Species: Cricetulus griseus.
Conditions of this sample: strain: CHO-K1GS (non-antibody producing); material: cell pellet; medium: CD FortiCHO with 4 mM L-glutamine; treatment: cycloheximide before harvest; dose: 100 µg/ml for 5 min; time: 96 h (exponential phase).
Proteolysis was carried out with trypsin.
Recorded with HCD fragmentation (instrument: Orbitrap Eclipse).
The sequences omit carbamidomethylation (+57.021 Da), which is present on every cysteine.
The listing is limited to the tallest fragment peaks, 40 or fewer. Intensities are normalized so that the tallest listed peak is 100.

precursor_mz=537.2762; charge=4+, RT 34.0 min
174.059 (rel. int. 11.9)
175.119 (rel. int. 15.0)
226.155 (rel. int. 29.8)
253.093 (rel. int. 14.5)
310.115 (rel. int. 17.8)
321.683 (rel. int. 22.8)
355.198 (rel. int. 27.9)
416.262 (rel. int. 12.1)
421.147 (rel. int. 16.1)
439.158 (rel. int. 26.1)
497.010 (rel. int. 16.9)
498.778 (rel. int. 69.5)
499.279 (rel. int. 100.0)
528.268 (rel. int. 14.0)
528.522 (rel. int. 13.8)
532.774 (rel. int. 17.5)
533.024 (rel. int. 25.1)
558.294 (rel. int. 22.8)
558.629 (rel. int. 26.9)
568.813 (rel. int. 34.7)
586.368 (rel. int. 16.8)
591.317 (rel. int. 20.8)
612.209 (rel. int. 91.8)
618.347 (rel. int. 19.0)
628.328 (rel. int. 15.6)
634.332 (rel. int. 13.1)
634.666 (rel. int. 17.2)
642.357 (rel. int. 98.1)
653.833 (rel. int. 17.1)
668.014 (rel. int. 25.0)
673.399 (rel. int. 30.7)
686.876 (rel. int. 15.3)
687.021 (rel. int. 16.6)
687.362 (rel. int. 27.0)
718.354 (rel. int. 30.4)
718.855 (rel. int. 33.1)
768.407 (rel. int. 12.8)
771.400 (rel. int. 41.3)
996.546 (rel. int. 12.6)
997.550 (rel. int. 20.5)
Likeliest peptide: SGTEVHYHVTAGPHSGQLLR
Assignment confidence: very strong
Chemical formula: C93H144N30O29; Cleavages seen: 12 of 19; Neutral mass: 2145.076 Da; Stretches of unproven order: T10-H14, G16-L19
Identified fragments:
174.059 (rel. int. 11.9) "n/a"
175.119 (rel. int. 15.0) "y1"
226.155 (rel. int. 29.8) "n/a"
253.093 (rel. int. 14.5) "n/a"
310.115 (rel. int. 17.8) "n/a"
321.683 (rel. int. 22.8) "n/a"
355.198 (rel. int. 27.9) "n/a"
416.262 (rel. int. 12.1) "n/a"
421.147 (rel. int. 16.1) "n/a"
439.158 (rel. int. 26.1) "n/a"
497.010 (rel. int. 16.9) "n/a"
498.778 (rel. int. 69.5) "n/a"
499.279 (rel. int. 100.0) "n/a"
528.268 (rel. int. 14.0) "n/a"
528.522 (rel. int. 13.8) "n/a"
532.774 (rel. int. 17.5) "p-H2O++++"
533.024 (rel. int. 25.1) "p-NH3++++"
558.294 (rel. int. 22.8) "y15+++"
558.629 (rel. int. 26.9) "y15+++ 13C"
568.813 (rel. int. 34.7) "y11++"
586.368 (rel. int. 16.8) "y5"
591.317 (rel. int. 20.8) "y16+++"
612.209 (rel. int. 91.8) "n/a"
618.347 (rel. int. 19.0) "y12++"
628.328 (rel. int. 15.6) "n/a"
634.332 (rel. int. 13.1) "y17+++"
634.666 (rel. int. 17.2) "y17+++ 13C"
642.357 (rel. int. 98.1) "n/a"
653.833 (rel. int. 17.1) "n/a"
668.014 (rel. int. 25.0) "y18+++"
673.399 (rel. int. 30.7) "y6"
686.876 (rel. int. 15.3) "y13++"
687.021 (rel. int. 16.6) "y19+++"
687.362 (rel. int. 27.0) "n/a"
718.354 (rel. int. 30.4) "n/a"
718.855 (rel. int. 33.1) "n/a"
768.407 (rel. int. 12.8) "y14++"
771.400 (rel. int. 41.3) "n/a"
996.546 (rel. int. 12.6) "n/a"
997.550 (rel. int. 20.5) "n/a"